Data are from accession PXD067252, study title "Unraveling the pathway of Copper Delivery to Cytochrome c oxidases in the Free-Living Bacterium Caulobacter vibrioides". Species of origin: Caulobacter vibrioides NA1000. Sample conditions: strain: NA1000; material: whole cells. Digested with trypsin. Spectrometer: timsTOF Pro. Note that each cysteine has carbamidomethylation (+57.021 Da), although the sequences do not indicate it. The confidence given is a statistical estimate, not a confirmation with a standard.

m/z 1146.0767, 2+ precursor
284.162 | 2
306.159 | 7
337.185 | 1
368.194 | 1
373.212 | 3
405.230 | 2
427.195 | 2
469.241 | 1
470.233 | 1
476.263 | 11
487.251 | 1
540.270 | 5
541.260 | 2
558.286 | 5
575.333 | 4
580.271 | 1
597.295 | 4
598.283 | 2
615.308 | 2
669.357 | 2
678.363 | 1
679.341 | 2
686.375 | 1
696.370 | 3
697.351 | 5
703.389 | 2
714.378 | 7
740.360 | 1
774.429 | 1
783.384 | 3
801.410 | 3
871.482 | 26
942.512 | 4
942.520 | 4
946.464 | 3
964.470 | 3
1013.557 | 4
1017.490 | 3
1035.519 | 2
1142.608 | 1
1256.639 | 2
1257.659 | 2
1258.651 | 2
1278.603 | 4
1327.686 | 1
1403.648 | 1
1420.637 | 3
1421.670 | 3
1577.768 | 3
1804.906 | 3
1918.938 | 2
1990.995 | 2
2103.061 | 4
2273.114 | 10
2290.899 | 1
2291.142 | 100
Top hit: STLANAGVSYANEAAPAGAVAVMR (prob. 99%)
Modified residues: none
Elemental formula: C97H159N29O33S
Precursor mass error: +0.6 ppm
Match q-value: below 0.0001
Protein match: Major facilitator superfamily transporter (CCNA_00025, A0A0H3C3L7)
Precursor neutral mass: 2290.139 Da
Ion assignments: {"306.159": "y2", "405.230": "y3", "476.263": "y4", "575.333": "y5", "703.389": "y7", "774.429": "y8", "871.482": "y9", "942.520": "y10", "1013.557": "y11", "1142.608": "y12", "1256.639": "y13", "1327.686": "y14", "1577.768": "y16", "1804.906": "y19", "1918.938": "y20", "2103.061": "y22", "373.212": "b4", "487.251": "b5", "558.286": "b6", "615.308": "b7", "714.378": "b8", "801.410": "b9", "964.470": "b10", "1035.519": "b11", "1278.603": "b13", "686.375": "y7-17", "284.162": "b3-18", "469.241": "b5-18", "470.233": "b5-17", "540.270": "b6-18", "541.260": "b6-17", "597.295": "b7-18", "598.283": "b7-17", "696.370": "b8-18", "697.351": "b8-17", "946.464": "b10-18", "1017.490": "b11-18", "1403.648": "b15-17", "2291.142": "parent"}